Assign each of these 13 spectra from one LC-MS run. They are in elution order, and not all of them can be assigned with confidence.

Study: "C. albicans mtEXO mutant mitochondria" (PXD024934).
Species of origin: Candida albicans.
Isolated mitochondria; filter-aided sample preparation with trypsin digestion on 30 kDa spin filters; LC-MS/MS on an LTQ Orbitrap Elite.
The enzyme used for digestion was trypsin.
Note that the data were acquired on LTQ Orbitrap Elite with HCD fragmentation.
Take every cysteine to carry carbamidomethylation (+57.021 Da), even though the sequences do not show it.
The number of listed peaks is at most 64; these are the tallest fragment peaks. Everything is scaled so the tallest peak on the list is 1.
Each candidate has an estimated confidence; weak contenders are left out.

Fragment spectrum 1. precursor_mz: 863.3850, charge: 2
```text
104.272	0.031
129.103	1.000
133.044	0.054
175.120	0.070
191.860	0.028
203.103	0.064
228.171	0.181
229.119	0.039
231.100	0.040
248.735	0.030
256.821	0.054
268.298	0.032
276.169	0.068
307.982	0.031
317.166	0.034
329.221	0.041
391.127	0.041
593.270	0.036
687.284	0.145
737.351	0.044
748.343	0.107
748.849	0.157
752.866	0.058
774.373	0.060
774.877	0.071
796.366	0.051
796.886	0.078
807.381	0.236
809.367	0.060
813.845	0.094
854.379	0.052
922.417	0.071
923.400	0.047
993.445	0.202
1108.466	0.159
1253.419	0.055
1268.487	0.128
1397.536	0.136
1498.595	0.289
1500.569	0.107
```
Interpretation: VKTECDADGNCTVTR
Probability correct: 99%
Other contenders: none in contention
Modifications: only the fixed ones
Chemical formula: C66H112N22O28S2
Calculated mass: 1724.7458 Da
Organism: Candida albicans
Fragment assignments:
| m/z | ion |
|---|---|
| 133.044 | immonium C(cam) |
| 175.120 | y1 |
| 203.103 | TE-CO internal |
| 228.171 | b2 |
| 231.100 | TE internal |
| 276.169 | y2 |
| 329.221 | b3 |
| 391.127 | TEC internal |
| 807.381 | y7 |
| 813.845 | y14++ |
| 854.379 | p-H2O++ |
| 922.417 | y8 |
| 993.445 | y9 |
| 1108.466 | y10 |
| 1268.487 | y11 |
| 1397.536 | y12 |
| 1498.595 | y13 |

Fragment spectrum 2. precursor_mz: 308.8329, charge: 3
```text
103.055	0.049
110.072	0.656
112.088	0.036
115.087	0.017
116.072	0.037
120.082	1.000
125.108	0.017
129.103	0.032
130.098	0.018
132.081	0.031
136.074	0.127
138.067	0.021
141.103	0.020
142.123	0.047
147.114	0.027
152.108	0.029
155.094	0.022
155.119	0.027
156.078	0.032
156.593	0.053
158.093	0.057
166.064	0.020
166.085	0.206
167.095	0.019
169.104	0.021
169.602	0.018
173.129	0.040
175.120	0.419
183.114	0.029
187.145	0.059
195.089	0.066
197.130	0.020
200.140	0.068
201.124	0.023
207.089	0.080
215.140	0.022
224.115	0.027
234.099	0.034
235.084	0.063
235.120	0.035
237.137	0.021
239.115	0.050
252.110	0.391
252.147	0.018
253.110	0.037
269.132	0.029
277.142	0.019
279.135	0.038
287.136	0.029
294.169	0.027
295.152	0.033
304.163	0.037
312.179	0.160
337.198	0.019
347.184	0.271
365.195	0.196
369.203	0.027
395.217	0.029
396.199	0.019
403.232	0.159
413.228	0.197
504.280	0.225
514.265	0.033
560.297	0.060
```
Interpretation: HNIFTHR
Probability correct: 99%
Other contenders: none in contention
Modifications: none
Chemical formula: C41H61N15O10
Calculated mass: 923.4726 Da
Organism: Candida albicans
Fragment assignments:
| m/z | ion |
|---|---|
| 110.072 | immonium H |
| 112.088 | immonium R-NH3 |
| 120.082 | immonium F |
| 156.593 | y2++ |
| 158.093 | y1-NH3 |
| 175.120 | y1 |
| 224.115 | a2 |
| 234.099 | b2-H2O |
| 235.084 | b2-NH3 |
| 239.115 | TH internal |
| 252.110 | b2 |
| 294.169 | y2-H2O |
| 295.152 | y2-NH3 |
| 312.179 | y2 |
| 337.198 | y5++ |
| 347.184 | b3-H2O |
| 365.195 | b3 |
| 395.217 | y3-H2O |
| 396.199 | y3-NH3 |
| 413.228 | y3 |
| 560.297 | y4 |

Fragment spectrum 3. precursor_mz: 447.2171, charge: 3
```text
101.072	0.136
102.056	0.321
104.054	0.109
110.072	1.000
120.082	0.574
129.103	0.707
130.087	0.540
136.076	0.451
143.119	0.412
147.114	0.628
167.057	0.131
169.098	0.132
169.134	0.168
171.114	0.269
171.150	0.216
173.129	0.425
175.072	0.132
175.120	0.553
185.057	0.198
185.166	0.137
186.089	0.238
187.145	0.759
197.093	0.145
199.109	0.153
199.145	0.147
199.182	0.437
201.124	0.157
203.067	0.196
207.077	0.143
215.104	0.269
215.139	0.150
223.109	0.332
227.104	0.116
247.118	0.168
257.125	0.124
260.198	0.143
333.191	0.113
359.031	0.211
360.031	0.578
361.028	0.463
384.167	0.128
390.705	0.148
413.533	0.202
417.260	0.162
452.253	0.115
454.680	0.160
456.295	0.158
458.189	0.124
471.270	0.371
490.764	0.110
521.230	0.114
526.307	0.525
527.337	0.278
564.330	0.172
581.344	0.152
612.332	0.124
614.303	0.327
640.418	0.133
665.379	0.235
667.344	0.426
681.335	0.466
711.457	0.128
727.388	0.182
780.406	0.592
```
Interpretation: TPENWHEDLAK
Probability correct: 60%
Other contenders: none in contention
Fragment assignments:
| m/z | ion |
|---|---|
| 102.056 | immonium E |
| 110.072 | immonium H |
| 129.103 | y1-H2O |
| 130.087 | y1-NH3 |
| 147.114 | y1 |
| 171.114 | a2 |
| 199.109 | b2 |
| 201.124 | y2-NH3 |
| 413.533 | y10+++ |

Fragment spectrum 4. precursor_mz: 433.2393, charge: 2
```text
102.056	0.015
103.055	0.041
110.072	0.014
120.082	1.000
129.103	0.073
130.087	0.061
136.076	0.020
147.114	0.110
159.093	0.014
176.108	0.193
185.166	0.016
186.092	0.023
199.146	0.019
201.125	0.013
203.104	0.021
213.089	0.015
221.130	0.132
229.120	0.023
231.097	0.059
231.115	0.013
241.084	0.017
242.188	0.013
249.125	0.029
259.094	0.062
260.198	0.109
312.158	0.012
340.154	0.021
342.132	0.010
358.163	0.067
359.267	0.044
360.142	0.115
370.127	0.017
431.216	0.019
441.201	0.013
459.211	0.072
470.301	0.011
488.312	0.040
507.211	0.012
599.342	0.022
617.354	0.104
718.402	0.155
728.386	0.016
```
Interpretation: FTEEVIK
Probability correct: 99%
Other contenders: none in contention
Modifications: none
Chemical formula: C40H64N8O13
Calculated mass: 864.4593 Da
Organism: Candida albicans
Fragment assignments:
| m/z | ion |
|---|---|
| 102.056 | immonium E |
| 120.082 | immonium F |
| 129.103 | y1-H2O |
| 130.087 | y1-NH3 |
| 147.114 | y1 |
| 201.125 | EV-CO internal |
| 203.104 | TE-CO internal |
| 213.089 | TE-H2O internal |
| 221.130 | a2 |
| 229.120 | EV internal |
| 231.097 | TE internal |
| 231.115 | b2-H2O |
| 241.084 | EE-H2O internal |
| 242.188 | y2-H2O |
| 249.125 | b2 |
| 259.094 | EE internal |
| 260.198 | y2 |
| 340.154 | EEV-H2O internal |
| 342.132 | TEE-H2O internal |
| 358.163 | EEV internal |
| 359.267 | y3 |
| 360.142 | TEE internal |
| 459.211 | TEEV internal |
| 470.301 | y4-H2O |
| 488.312 | y4 |
| 507.211 | b4 |
| 599.342 | y5-H2O |
| 617.354 | y5 |
| 718.402 | y6 |

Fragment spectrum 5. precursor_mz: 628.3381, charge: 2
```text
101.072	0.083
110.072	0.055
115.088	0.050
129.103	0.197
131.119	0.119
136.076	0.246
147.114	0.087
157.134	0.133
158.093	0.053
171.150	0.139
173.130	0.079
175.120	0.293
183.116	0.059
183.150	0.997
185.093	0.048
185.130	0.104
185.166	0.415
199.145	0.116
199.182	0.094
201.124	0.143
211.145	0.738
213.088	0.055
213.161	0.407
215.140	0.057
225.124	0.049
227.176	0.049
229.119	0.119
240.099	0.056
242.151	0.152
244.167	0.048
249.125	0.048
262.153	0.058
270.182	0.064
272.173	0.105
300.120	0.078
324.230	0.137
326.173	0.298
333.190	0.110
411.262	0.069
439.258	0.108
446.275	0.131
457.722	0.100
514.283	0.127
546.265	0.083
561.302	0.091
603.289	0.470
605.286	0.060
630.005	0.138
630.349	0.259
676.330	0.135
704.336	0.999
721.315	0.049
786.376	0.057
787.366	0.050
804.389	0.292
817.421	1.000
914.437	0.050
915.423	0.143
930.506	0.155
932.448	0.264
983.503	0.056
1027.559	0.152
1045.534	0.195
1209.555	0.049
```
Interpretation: LDPIITGGGQER
Probability correct: 99%
Other contenders: none in contention
Modifications: none
Chemical formula: C53H90N16O19
Calculated mass: 1254.6568 Da
Organism: Candida albicans
Fragment assignments:
| m/z | ion |
|---|---|
| 101.072 | immonium Q |
| 158.093 | y1-NH3 |
| 175.120 | y1 |
| 201.124 | a2 |
| 229.119 | b2 |
| 324.230 | PII internal |
| 326.173 | b3 |
| 411.262 | a4 |
| 439.258 | b4 |
| 514.283 | y10++ |
| 546.265 | y5 |
| 603.289 | y6 |
| 704.336 | y7 |
| 817.421 | y8 |
| 930.506 | y9 |
| 1027.559 | y10 |

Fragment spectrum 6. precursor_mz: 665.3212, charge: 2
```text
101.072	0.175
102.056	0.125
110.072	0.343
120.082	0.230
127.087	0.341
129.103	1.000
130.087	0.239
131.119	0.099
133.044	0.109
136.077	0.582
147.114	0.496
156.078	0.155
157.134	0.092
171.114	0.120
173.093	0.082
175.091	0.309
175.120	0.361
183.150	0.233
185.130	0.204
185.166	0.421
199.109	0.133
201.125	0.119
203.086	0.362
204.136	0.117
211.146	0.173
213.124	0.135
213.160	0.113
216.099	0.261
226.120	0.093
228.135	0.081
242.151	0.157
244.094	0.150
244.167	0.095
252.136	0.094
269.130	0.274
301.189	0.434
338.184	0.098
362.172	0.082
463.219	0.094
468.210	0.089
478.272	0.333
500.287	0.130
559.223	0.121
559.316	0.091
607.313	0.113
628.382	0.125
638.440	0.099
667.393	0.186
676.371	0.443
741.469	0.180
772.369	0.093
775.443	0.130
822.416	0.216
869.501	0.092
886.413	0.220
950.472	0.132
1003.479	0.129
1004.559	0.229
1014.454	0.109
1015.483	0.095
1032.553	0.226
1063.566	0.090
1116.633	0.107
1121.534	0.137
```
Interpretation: AMLQNSM(+15.99)SLYR
Probability correct: 99%
Other contenders: none in contention
Modifications: oxidation on M7
Chemical formula: C55H92N16O18S2
Calculated mass: 1328.6217 Da
Organism: Candida albicans
Fragment assignments:
| m/z | ion |
|---|---|
| 101.072 | immonium Q |
| 136.077 | immonium Y |
| 175.091 | a2 |
| 175.120 | y1 |
| 203.086 | b2 |
| 338.184 | y2 |
| 772.369 | y6 |
| 822.416 | y7-CH4SO |
| 886.413 | y7 |
| 950.472 | y8-CH4SO |

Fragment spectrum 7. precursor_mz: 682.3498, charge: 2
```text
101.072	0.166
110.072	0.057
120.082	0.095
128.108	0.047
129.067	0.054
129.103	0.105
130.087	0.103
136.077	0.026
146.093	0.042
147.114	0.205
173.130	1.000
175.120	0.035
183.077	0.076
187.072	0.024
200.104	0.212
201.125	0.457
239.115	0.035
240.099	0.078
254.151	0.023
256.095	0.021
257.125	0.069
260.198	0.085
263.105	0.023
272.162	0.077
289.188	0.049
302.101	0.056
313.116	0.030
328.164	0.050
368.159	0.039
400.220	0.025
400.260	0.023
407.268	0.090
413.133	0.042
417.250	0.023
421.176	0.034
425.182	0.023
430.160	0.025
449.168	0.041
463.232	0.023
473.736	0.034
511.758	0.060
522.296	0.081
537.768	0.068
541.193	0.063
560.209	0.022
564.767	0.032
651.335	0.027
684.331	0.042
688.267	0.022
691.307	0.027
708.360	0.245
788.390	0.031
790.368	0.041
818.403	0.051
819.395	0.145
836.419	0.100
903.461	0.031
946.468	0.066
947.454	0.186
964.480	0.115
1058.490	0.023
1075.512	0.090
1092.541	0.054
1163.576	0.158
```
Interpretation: SIAQQQGEDFIK
Probability correct: 99%
Other contenders: none in contention
Modifications: none
Chemical formula: C59H94N16O21
Calculated mass: 1362.6779 Da
Organism: Candida albicans
Fragment assignments:
| m/z | ion |
|---|---|
| 101.072 | immonium Q |
| 120.082 | immonium F |
| 129.103 | y1-H2O |
| 130.087 | y1-NH3 |
| 147.114 | y1 |
| 173.130 | a2 |
| 187.072 | GE internal |
| 200.104 | AQ internal |
| 201.125 | b2 |
| 254.151 | b3-H2O |
| 257.125 | QQ internal |
| 260.198 | y2 |
| 263.105 | DF internal |
| 272.162 | b3 |
| 302.101 | GED internal |
| 328.164 | AQQ internal |
| 400.220 | b4 |
| 407.268 | y3 |
| 430.160 | QGED internal |
| 449.168 | GEDF internal |
| 473.736 | y8-H2O++ |
| 522.296 | y4 |
| 537.768 | y9-H2O++ |
| 651.335 | y5 |
| 708.360 | y6 |
| 818.403 | y7-H2O |
| 819.395 | y7-NH3 |
| 836.419 | y7 |
| 946.468 | y8-H2O |
| 947.454 | y8-NH3 |
| 964.480 | y8 |
| 1075.512 | y9-NH3 |
| 1092.541 | y9 |
| 1163.576 | y10 |

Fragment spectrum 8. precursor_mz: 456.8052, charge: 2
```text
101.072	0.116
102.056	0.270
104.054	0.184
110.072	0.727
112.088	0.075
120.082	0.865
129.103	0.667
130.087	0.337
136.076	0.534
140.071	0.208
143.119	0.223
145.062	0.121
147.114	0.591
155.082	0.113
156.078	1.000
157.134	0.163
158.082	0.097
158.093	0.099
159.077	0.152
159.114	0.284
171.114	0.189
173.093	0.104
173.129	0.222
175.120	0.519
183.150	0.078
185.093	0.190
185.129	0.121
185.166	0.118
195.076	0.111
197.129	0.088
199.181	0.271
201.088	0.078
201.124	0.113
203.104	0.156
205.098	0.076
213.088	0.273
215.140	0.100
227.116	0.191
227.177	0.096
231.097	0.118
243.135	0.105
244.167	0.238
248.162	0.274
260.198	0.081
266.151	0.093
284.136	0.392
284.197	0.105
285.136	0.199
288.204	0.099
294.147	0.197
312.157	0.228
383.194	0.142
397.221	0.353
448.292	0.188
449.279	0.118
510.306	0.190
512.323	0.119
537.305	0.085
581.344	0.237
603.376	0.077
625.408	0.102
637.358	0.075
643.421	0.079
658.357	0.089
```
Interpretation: RLIELIR
Probability correct: 65%
Other contenders: RILELIR, probability 25%
Fragment assignments (best match):
| m/z | ion |
|---|---|
| 102.056 | immonium E |
| 112.088 | immonium R-NH3 |
| 158.093 | y1-NH3 |
| 175.120 | y1 |
| 288.204 | y2 |
| 448.292 | p-NH3++ |
| 512.323 | b4 |
| 625.408 | b5 |
| 643.421 | y5 |

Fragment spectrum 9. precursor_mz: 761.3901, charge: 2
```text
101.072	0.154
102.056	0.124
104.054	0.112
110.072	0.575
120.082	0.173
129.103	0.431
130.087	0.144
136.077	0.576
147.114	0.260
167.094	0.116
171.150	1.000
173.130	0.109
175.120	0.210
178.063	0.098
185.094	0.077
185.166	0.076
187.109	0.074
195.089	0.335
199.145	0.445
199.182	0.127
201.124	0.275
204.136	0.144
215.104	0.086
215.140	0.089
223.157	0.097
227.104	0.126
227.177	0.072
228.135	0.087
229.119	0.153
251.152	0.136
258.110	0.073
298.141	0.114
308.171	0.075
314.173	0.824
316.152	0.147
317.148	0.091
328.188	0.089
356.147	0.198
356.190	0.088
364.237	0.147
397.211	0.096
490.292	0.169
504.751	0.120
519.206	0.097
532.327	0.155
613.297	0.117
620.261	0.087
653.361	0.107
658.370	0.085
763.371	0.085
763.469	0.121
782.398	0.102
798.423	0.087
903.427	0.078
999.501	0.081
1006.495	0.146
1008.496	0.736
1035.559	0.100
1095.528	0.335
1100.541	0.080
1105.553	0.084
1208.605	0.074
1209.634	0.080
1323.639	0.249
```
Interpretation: VVDLSPEEYTLEK
Probability correct: 99%
Other contenders: none in contention
Modifications: none
Chemical formula: C68H108N14O25
Calculated mass: 1520.7610 Da
Organism: Candida albicans
Fragment assignments:
| m/z | ion |
|---|---|
| 102.056 | immonium E |
| 129.103 | y1-H2O |
| 130.087 | y1-NH3 |
| 136.077 | immonium Y |
| 147.114 | y1 |
| 171.150 | a2 |
| 173.130 | LS-CO internal |
| 185.094 | SP internal |
| 187.109 | VD-CO internal |
| 199.145 | b2 |
| 201.124 | LS internal |
| 215.104 | VD internal |
| 215.140 | TL internal |
| 227.104 | PE internal |
| 229.119 | DL internal |
| 298.141 | DLS-H2O internal |
| 314.173 | b3 |
| 316.152 | DLS internal |
| 328.188 | VDL internal |
| 356.147 | PEE internal |
| 490.292 | y4 |
| 504.751 | y8++ |
| 620.261 | PEEYT internal |
| 653.361 | y5 |
| 782.398 | y6 |
| 1008.496 | y8 |
| 1095.528 | y9 |
| 1208.605 | y10 |
| 1323.639 | y11 |

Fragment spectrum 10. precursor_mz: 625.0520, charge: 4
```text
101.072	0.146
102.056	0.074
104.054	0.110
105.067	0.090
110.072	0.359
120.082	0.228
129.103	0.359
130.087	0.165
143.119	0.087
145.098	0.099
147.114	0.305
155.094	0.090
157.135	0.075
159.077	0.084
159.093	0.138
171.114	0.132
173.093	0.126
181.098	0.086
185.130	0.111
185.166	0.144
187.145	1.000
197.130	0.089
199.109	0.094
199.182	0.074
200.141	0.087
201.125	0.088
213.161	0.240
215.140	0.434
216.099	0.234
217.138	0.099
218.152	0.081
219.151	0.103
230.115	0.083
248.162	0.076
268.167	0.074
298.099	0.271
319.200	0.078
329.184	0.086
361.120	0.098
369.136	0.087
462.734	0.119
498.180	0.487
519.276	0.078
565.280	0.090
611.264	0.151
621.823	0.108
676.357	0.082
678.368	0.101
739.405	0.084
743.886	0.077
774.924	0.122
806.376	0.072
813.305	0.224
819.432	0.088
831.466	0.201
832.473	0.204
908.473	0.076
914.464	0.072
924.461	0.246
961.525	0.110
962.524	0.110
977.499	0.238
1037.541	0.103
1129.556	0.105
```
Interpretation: HCAEISDPTMLLNTTHDIETAK
Probability correct: 99%
Other contenders: none in contention
Modifications: only the fixed ones
Chemical formula: C104H169N29O38S2
Calculated mass: 2496.1625 Da
Organism: Candida albicans
Fragment assignments:
| m/z | ion |
|---|---|
| 102.056 | immonium E |
| 104.054 | immonium M |
| 110.072 | immonium H |
| 129.103 | y1-H2O |
| 130.087 | y1-NH3 |
| 147.114 | y1 |
| 200.141 | y2-H2O |
| 201.125 | y2-NH3 |
| 218.152 | y2 |
| 298.099 | b2 |
| 319.200 | y3 |
| 329.184 | LNT internal |
| 361.120 | CAE internal |
| 369.136 | b3 |
| 498.180 | b4 |
| 565.280 | y10++ |
| 611.264 | b5 |
| 621.823 | y11++ |
| 676.357 | y6 |
| 678.368 | y12++ |
| 743.886 | y13++ |
| 914.464 | y8 |
| 1129.556 | y10 |

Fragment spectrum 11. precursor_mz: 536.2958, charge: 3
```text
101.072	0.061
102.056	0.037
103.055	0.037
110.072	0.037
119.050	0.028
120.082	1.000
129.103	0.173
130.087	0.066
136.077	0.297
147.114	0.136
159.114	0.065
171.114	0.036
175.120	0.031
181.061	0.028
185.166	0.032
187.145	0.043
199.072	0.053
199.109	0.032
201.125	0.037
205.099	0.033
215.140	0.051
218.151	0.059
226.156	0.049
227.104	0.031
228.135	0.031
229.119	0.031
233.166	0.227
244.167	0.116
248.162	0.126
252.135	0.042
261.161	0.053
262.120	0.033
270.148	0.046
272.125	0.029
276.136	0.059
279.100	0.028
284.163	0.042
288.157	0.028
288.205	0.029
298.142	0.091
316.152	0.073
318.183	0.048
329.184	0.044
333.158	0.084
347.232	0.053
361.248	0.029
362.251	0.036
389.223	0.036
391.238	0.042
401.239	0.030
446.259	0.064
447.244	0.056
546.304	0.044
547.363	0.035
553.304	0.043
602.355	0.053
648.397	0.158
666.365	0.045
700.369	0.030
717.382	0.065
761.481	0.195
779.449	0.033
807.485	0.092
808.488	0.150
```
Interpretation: TPKPEFQLFQFPK
Probability correct: 99%
Other contenders: none in contention
Modifications: none
Chemical formula: C79H115N17O19
Calculated mass: 1605.8555 Da
Organism: Candida albicans
Fragment assignments:
| m/z | ion |
|---|---|
| 101.072 | immonium Q |
| 102.056 | immonium E |
| 120.082 | immonium F |
| 129.103 | y1-H2O |
| 130.087 | y1-NH3 |
| 147.114 | y1 |
| 171.114 | a2 |
| 199.109 | b2 |
| 226.156 | y2-H2O |
| 244.167 | y2 |
| 389.223 | FQL internal |
| 391.238 | y3 |
| 553.304 | b5 |
| 666.365 | y5 |
| 700.369 | b6 |
| 779.449 | y6 |

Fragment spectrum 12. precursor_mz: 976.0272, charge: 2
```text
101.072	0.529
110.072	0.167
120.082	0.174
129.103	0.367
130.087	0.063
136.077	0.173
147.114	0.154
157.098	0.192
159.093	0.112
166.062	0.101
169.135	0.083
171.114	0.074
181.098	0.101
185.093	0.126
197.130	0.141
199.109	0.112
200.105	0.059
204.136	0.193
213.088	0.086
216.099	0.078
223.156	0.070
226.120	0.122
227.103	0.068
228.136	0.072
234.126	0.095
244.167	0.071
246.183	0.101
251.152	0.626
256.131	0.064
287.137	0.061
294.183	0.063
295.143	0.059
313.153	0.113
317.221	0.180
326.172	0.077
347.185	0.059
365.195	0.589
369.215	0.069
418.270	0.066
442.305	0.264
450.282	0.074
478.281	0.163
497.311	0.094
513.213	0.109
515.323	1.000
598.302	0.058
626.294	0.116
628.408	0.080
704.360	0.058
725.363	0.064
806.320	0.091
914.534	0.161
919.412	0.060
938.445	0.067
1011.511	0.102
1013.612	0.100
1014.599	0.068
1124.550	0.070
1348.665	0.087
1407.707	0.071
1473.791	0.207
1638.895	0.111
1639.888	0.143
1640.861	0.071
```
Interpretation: SPQPDWNIVSQAIPTLGK
Probability correct: 99%
Other contenders: none in contention
Modifications: none
Chemical formula: C88H139N23O27
Calculated mass: 1950.0211 Da
Organism: Candida albicans
Fragment assignments:
| m/z | ion |
|---|---|
| 101.072 | immonium Q |
| 129.103 | y1-H2O |
| 130.087 | y1-NH3 |
| 147.114 | y1 |
| 157.098 | a2 |
| 159.093 | immonium W |
| 185.093 | b2 |
| 204.136 | y2 |
| 287.137 | SQA internal |
| 295.143 | b3-H2O |
| 313.153 | b3 |
| 317.221 | y3 |
| 369.215 | PTLG internal |
| 418.270 | y4 |
| 497.311 | y5-H2O |
| 513.213 | PDWN internal |
| 515.323 | y5 |
| 626.294 | PDWNI internal |
| 628.408 | y6 |
| 725.363 | PDWNIV internal |
| 914.534 | y9 |
| 938.445 | b8 |
| 1013.612 | y10 |
| 1124.550 | b10 |
| 1638.895 | y15 |
| 1639.888 | y15 isotope |

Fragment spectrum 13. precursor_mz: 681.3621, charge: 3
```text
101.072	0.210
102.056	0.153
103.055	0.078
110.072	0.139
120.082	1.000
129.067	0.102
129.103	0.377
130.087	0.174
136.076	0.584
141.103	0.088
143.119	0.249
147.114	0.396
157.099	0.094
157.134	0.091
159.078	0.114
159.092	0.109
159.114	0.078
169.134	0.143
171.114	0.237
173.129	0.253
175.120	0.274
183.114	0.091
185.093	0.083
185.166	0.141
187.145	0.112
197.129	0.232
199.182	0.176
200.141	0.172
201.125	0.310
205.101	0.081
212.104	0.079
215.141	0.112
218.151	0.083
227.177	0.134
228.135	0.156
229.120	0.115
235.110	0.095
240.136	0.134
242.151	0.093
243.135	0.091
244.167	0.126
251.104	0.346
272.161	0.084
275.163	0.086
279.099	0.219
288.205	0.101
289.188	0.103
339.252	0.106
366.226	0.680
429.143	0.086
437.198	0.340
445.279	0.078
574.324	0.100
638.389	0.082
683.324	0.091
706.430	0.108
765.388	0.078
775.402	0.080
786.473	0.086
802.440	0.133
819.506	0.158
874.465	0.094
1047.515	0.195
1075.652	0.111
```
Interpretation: QTPVIVASAQGGMDIEGVAAK
Probability correct: 90%
Other contenders: none in contention
Modifications: none
Chemical formula: C87H148N24O30S
Calculated mass: 2041.0514 Da
Organism: Candida albicans
Fragment assignments:
| m/z | ion |
|---|---|
| 101.072 | a1 |
| 102.056 | immonium E |
| 129.103 | y1-H2O |
| 130.087 | y1-NH3 |
| 147.114 | y1 |
| 200.141 | y2-H2O |
| 201.125 | y2-NH3 |
| 212.104 | b2-H2O |
| 218.151 | y2 |
| 272.161 | y3-NH3 |
| 289.188 | y3 |
| 445.279 | y5 |
| 574.324 | y6 |
| 638.389 | b6 |
| 802.440 | y8 |
| 1047.515 | y11 |